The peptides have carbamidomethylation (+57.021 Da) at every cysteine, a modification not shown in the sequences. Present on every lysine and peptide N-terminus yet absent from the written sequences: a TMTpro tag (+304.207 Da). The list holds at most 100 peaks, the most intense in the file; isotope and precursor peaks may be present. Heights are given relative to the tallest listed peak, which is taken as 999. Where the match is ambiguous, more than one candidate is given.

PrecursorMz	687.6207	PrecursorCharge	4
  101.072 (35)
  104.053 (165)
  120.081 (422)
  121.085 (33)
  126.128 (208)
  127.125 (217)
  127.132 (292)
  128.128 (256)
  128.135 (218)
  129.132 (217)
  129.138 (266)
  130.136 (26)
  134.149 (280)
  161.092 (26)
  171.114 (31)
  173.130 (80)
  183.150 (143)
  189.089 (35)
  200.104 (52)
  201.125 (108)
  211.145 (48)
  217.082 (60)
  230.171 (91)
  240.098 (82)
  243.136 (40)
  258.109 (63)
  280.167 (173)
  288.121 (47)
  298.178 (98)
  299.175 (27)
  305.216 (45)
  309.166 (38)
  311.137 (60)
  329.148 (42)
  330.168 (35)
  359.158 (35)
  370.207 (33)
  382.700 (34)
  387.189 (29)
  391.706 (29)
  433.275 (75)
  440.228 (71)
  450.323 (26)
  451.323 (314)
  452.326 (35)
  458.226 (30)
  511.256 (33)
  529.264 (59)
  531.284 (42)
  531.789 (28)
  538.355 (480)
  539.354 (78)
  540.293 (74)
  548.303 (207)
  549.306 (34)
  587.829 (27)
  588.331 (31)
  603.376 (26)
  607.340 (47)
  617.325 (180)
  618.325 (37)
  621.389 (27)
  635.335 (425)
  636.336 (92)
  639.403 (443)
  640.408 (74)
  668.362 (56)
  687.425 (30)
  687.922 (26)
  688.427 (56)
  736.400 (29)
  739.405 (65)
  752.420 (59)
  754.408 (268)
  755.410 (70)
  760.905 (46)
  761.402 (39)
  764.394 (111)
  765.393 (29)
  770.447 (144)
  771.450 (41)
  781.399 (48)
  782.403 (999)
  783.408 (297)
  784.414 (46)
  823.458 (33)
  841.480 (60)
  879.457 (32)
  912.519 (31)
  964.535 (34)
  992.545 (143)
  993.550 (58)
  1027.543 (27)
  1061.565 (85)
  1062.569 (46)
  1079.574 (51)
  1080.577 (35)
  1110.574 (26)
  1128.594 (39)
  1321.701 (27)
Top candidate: QDSFPISLEQAVTDAAMTSK
Estimated confidence: 99%
PTMs: only the fixed ones
Monoisotopic mass: 2746.4344 Da
Precursor error: +7.0 ppm
Explained intensity: 89%
Cleavages seen: 16 of 19
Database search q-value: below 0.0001
Organism: Mus musculus
Order not fixed by the main ion series: L8-E9, Q10-V12
Peak assignments:
101.072  imm Q
104.053  imm M
120.081  imm F
121.085  imm F iso1
126.128  reporter ion
127.125  reporter ion
127.132  reporter ion
128.128  reporter ion
128.135  reporter ion
129.132  reporter ion
129.138  reporter ion
130.136  reporter ion
134.149  reporter ion
161.092  int(TS-CO)
171.114  int(AV)
173.130  int(IS-CO)
183.150  int(PI-CO)
189.089  int(TS)
200.104  int(QA)
201.125  int(IS)
211.145  int(PI)
217.082  int(TD)
240.098  int(EQ-H2O)
243.136  int(LE)
258.109  int(EQ)
280.167  int(PIS-H2O)
288.121  int(TDA)
298.178  int(PIS)
299.175  int(QAV)
305.216  whole tag
311.137  int(EQA-H2O)
329.148  int(EQA)
330.168  int(SLE)
359.158  int(TDAA)
387.189  int(AVTD)
433.275  b1
451.323  y1
452.326  y1 iso1
458.226  int(SLEQ)
538.355  y2
539.354  y2 iso1
548.303  b2
549.306  b2 iso1
607.340  a3
617.325  b3-H2O
618.325  b3-H2O iso1
621.389  y3-H2O
635.335  b3
636.336  b3 iso1
639.403  y3
640.408  y3 iso1
668.362  int(PISLEQ)
754.408  a4
755.410  a4 iso1
764.394  b4-H2O
765.393  b4-H2O iso1
770.447  y4
771.450  y4 iso1
782.403  b4
783.408  b4 iso1
784.414  b4 iso2
841.480  y5
879.457  b5
912.519  y6
992.545  b6
993.550  b6 iso1
1027.543  y7
1061.565  b7-H2O
1062.569  b7-H2O iso1
1079.574  b7
1080.577  b7 iso1
1110.574  y8-H2O
1128.594  y8
1321.701  b9

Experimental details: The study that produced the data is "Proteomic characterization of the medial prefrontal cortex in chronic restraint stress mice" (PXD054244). This sample is of Mus musculus origin. Experimental condition: material: medial prefrontal cortex. The protease here was trypsin. MS instrument: Orbitrap Fusion Lumos.